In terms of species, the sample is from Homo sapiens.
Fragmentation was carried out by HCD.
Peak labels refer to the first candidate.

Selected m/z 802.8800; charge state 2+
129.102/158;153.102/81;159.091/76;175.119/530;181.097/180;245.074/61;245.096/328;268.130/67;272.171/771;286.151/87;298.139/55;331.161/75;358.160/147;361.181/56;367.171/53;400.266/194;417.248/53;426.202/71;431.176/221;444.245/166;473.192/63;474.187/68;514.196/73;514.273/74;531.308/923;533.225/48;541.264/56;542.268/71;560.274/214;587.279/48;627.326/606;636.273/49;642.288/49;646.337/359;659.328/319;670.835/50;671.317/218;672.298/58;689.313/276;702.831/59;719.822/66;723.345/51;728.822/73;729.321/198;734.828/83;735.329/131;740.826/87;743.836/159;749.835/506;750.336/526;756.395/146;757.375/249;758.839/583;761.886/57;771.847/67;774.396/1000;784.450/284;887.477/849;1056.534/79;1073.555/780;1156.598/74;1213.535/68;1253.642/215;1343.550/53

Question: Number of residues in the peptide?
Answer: The peptide is 13 residues long.

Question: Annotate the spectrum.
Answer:
imm(W)	159.091
y1	175.119
internal PM(+15.99)	245.096
y2	272.171
y3	400.266
internal PM(+15.99)W	431.176
y7^2	444.245
b5-H2O	514.196
y4	531.308
y10-CH4SO^2	627.326
y5	646.337
y10^2	659.328
y6-NH3	757.375
y6	774.396
y7	887.477
y8-NH3	1056.534
y8	1073.555
y9-CH4SO	1156.598
y10-CH4SO	1253.642

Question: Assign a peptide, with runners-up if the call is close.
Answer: EASPM(+15.99)WLQDMKPR, probability 99%

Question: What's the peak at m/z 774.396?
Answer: That's y6 at m/z 774.396, in other words the last 6 residues (QDMKPR), charge 1+.

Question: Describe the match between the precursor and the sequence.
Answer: Calculated m/z 802.8816 implies an error of -2.0 ppm.

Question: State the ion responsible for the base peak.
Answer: The ion observed at m/z 774.396 is y6. It represents the last 6 residues (QDMKPR), charge 1+.